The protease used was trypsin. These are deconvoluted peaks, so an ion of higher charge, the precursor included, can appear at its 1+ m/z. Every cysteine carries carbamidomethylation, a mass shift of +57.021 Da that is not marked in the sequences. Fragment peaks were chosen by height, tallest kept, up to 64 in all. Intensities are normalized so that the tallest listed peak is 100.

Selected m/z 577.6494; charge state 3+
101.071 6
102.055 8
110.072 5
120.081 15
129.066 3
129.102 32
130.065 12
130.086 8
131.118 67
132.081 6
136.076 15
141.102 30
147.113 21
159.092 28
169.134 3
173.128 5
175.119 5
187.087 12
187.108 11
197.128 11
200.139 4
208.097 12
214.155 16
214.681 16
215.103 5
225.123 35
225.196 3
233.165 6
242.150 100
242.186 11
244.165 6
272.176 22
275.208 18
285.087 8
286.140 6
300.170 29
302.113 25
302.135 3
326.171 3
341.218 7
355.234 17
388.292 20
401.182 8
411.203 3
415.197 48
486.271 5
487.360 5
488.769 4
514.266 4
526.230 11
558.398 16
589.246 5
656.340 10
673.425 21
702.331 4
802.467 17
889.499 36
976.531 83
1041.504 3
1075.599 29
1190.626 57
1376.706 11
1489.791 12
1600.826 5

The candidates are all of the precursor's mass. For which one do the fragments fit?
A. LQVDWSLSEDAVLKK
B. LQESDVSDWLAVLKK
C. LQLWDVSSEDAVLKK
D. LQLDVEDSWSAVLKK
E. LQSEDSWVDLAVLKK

Answer: C

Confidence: secure, 99%
Matched peaks: b2 242.150 | y9 976.531 | y11 1190.626 | int(LWD) 415.197 | y8 889.499 | b2-NH3 225.123 | y1-H2O 129.102 | y10 1075.599 | int(LW) 300.170 | immonium W 159.092 | int(WD) 302.113 | int(LW-CO) 272.176 | y6 673.425 | y1 147.113 | y3 388.292 | y2 275.208 | y7 802.467 | b3 355.234 | y5 558.398 | a2 214.155 | y13 1489.791 | int(LK) 242.186 | y12 1376.706 | int(VS) 187.108 | b5 656.340 | y1-NH3 130.086 | immonium E 102.055 | int(WDV) 401.182 | immonium Q 101.071 | int(DAV) 286.140 | int(DV) 215.103 | y4 487.360 | y14-NH3 1600.826 | y9²⁺ 488.769 | int(LWDV) 514.266 | int(DVS) 302.135